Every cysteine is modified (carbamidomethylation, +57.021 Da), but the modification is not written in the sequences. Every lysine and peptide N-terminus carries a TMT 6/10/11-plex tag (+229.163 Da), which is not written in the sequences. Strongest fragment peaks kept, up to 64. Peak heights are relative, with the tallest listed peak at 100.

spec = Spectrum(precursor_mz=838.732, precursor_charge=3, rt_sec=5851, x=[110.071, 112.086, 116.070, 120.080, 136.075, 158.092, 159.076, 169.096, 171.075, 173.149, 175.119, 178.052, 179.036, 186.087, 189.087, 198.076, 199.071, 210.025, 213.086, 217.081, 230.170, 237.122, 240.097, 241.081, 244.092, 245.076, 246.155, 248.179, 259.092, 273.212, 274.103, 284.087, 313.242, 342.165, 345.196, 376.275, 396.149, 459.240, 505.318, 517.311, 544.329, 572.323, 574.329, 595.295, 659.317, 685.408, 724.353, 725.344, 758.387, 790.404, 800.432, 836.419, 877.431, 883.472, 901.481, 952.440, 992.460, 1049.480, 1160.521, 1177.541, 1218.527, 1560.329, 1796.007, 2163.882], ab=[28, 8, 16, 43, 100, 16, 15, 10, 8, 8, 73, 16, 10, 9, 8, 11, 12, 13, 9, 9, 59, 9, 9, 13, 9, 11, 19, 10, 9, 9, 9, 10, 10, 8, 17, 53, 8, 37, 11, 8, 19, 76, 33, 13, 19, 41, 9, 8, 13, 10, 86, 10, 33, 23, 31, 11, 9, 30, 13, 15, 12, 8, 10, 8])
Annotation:
175.119 y1 +R
246.155 y2 +A
517.311 y5 +GTL
574.329 y6 +G
790.404 y8 +SE
877.431 y9 +S
992.460 y10 +D
1049.480 y11 +G
1177.541 y12 +Q
345.196 b1 +D
459.240 b2 +N
572.323 b3 +L
685.408 b4 +L
800.432 b5 +D
901.481 b6 +T
158.092 y1-NH3
1160.521 y12-NH3
883.472 b6-H2O
544.329 a3
159.076 internal SA
186.087 internal QG
189.087 internal DT-CO
199.071 internal DT-H2O
217.081 internal DT
244.092 internal DQ
274.103 internal SAD
112.086 R-NH3 immonium
136.075 Y immonium
230.170 intact tag
Putative peptide: DNLLDTYSADQGDSSEGGTLAR
How sure: 99%
Mods: only the fixed ones | Bonds covered: 15 of 21 | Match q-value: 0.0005 | Species: Homo sapiens | Observed mass: 2513.174 Da | Order not shown by the fragments: Y7-D10, S15-E16, G18-L20

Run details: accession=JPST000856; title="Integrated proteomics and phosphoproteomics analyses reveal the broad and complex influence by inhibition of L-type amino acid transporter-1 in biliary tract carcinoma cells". The sample material stems from Homo sapiens. The sample: strain: HuCCT1; material: biliary tract cancer cells; extract: whole proteome. Digestion was done with trypsin. Instrument used: Q Exactive.